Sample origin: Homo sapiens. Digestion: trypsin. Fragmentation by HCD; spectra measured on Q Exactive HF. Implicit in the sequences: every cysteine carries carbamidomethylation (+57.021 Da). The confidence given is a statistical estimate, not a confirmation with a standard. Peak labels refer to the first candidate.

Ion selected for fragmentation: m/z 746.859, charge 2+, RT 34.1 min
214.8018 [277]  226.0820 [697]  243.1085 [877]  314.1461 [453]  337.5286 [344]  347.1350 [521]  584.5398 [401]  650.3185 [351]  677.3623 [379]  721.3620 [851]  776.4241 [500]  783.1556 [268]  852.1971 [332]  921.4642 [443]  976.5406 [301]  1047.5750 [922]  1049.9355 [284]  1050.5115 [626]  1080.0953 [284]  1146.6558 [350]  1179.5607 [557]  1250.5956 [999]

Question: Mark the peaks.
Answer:
226.0820 b2-NH3
243.1085 b2
314.1461 b3
650.3185 y5
721.3620 y6
921.4642 y7
1050.5115 y8
1179.5607 y9
1250.5956 y10

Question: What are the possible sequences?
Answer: NQAEEK[Lactyl]AAEQFR
Confidence: highly likely, 90%

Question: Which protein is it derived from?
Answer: G patch domain-containing protein 11 (GPATCH11, Q8N954), residues 161 to 172.